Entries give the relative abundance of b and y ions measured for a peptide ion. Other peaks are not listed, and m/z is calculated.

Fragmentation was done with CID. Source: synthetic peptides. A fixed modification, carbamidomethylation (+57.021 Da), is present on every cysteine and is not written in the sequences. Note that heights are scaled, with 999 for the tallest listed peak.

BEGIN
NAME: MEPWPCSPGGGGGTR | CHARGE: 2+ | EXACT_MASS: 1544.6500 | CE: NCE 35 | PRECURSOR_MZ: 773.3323
{261.090, 10} (b2)
{358.143, 10} (b3)
{501.725, 80} (y11++)
{544.222, 80} (b4)
{594.764, 20} (y12++)
{641.275, 10} (b5)
{643.291, 999} (y13++)
{658.327, 70} (y8)
{707.812, 40} (y14++)
{745.359, 40} (y9)
{801.306, 10} (b6)
{888.338, 30} (b7)
{905.389, 20} (y10)
{1002.442, 639} (y11)
{1188.521, 20} (y12)
{1285.574, 40} (y13)
END

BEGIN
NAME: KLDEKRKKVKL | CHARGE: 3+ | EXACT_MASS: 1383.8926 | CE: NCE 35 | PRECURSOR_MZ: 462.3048
{242.186, 10} (b2)
{260.197, 40} (y2)
{357.213, 40} (b3)
{359.265, 20} (y3)
{386.282, 40} (y6++)
{449.777, 50} (b7++)
{450.329, 899} (y7++)
{486.256, 100} (b4)
{487.360, 40} (y4)
{513.825, 30} (b8++)
{514.851, 240} (y8++)
{563.359, 380} (b9++)
{572.364, 420} (y9++)
{615.455, 30} (y5)
{627.406, 340} (b10++)
{628.906, 999} (y10++)
{898.547, 10} (b7)
END

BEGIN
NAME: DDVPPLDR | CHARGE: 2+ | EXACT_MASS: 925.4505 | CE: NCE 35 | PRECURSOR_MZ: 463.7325
{231.061, 40} (b2)
{299.171, 430} (y5++)
{330.130, 430} (b3)
{348.706, 90} (y6++)
{427.182, 20} (b4)
{500.283, 40} (y4)
{597.336, 999} (y5)
{696.404, 30} (y6)
END

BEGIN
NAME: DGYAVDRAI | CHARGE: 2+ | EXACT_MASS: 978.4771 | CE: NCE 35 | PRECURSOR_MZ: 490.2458
{173.056, 10} (b2)
{203.139, 70} (y2)
{322.690, 20} (y6++)
{336.119, 230} (b3)
{359.240, 110} (y3)
{389.180, 250} (b7++)
{404.222, 230} (y7++)
{407.156, 480} (b4)
{424.698, 400} (b8++)
{432.732, 40} (y8++)
{474.267, 999} (y4)
{506.225, 350} (b5)
{573.336, 939} (y5)
{621.251, 40} (b6)
{644.373, 759} (y6)
{777.353, 140} (b7)
{807.436, 40} (y7)
{848.390, 290} (b8)
{864.457, 10} (y8)
END

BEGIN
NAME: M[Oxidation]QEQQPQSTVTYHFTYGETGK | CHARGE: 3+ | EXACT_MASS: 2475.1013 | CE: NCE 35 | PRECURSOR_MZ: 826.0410
{276.101, 30} (b2)
{305.182, 20} (y3)
{405.144, 60} (b3)
{491.246, 10} (y5)
{520.246, 20} (y9++)
{533.202, 40} (b4)
{601.777, 20} (y10++)
{652.301, 70} (y11++)
{654.309, 20} (y6)
{661.261, 160} (b5)
{701.836, 20} (y12++)
{752.359, 70} (y13++)
{755.357, 40} (y7)
{758.314, 20} (b6)
{787.849, 40} (b13++)
{795.875, 90} (y14++)
{859.905, 10} (y15++)
{861.383, 20} (b14++)
{886.372, 20} (b7)
{902.425, 50} (y8)
{908.431, 999} (y16++)
{972.460, 130} (y17++)
{973.404, 30} (b8)
{1021.949, 80} (b17++)
{1036.490, 180} (y18++)
{1039.484, 70} (y9)
{1074.452, 30} (b9)
{1086.471, 20} (b18++)
{1101.011, 350} (y19++)
{1165.505, 10} (b20++)
{1173.521, 20} (b10)
{1202.548, 30} (y10)
{1303.595, 50} (y11)
{1402.664, 10} (y12)
END

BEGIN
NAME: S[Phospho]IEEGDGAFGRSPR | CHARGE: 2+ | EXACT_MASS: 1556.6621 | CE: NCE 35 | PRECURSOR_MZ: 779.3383
{272.172, 40} (y2)
{359.204, 30} (y3)
{424.230, 999} (y8++)
{481.744, 20} (y9++)
{510.254, 280} (y10++)
{539.175, 10} (b4)
{572.326, 10} (y5)
{574.776, 270} (y11++)
{639.297, 280} (y12++)
{643.756, 20} (b12++)
{692.282, 10} (b13++)
{695.839, 549} (y13++)
{711.223, 20} (b6)
{719.395, 20} (y6)
{847.453, 170} (y8)
{1286.505, 10} (b12)
END

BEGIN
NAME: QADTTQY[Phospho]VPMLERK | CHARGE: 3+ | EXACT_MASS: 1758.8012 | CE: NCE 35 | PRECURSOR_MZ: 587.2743
{200.103, 30} (b2)
{216.632, 40} (y3++)
{273.174, 30} (y4++)
{303.214, 180} (y2)
{315.130, 40} (b3)
{338.694, 20} (y5++)
{387.221, 999} (y6++)
{416.178, 20} (b4)
{432.257, 90} (y3)
{436.755, 240} (y7++)
{517.225, 30} (b5)
{545.341, 240} (y4)
{558.270, 619} (y8++)
{622.299, 330} (y9++)
{645.284, 50} (b6)
{672.823, 629} (y10++)
{676.381, 70} (y5)
{723.347, 300} (y11++)
{773.434, 909} (y6)
{780.860, 440} (y12++)
{807.355, 60} (b13++)
{816.379, 609} (y13++)
{872.502, 120} (y7)
{888.313, 40} (b7)
{987.382, 30} (b8)
{1115.532, 20} (y8)
END